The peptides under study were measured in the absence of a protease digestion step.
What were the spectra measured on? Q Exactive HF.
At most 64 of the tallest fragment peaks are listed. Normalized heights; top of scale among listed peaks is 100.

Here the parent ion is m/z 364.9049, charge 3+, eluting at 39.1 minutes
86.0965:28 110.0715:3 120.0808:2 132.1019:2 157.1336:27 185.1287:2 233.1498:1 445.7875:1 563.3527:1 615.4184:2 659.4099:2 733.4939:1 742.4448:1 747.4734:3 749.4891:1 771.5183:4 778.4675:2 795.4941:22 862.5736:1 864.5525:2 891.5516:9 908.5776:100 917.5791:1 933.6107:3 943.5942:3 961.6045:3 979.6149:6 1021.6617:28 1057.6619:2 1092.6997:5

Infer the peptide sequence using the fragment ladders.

Precursor at m/z 364.9049 and 3+, hence neutral mass 1091.693 Da.

We read the y series from the C-terminus, starting from water plus a proton (19.018):
y1 132.1019: +113.0841 = L/I
y2 233.1498: +101.0479 = T
y(n) 615.4184: +382.2686 = a gap (residues unknown)
y(n) 771.5183: +156.0999 = R
y(n) 908.5776: +137.0593 = H
y(n) 1021.6617: +113.0841 = L/I
Whole peptide (MH+) minus the last y ion: 71.04 = A

b ions: N-terminus first, starting mass one proton (1.007):
b2 185.1287: +184.1214 = a gap that could be A + L/I
b(n) 747.4734: +562.3447 = a gap (residues unknown)
b(n) 961.6045: +214.1311 = a gap that could be L/I + T
Remaining mass between the last b ion and MH+ - H2O: 113.09 = L/I

Between the cleavages of b 747.4734 and y 615.4184, by the precursor mass: 269.18 = a gap that could be L/I + R
Between the cleavages of b 747.4734 and y 233.1498, by the precursor mass: 113.08 = L/I

The steps fix ALHR{269.18}LTL, where a mass stands for residues that they leave open. L is written for L/I.

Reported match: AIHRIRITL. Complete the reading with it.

Gap 269.18 -> IR (269.185)
The whole peptide comes to 1091.693 Da, against 1091.693 measured.

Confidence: 0.99
Peak labels: 86.10 (imm L/I) | 110.07 (imm H) | 132.10 (y1) | 157.13 (a2) | 185.13 (b2) | 233.15 (y2) | 445.79 (y7-H2O++) | 563.35 (HRIR internal) | 615.42 (y5) | 747.47 (b6) | 771.52 (y6) | 891.55 (y7-NH3) | 908.58 (y7) | 933.61 (a8) | 943.59 (b8-H2O) | 961.60 (b8) | 1021.66 (y8) | 1092.70 (prec)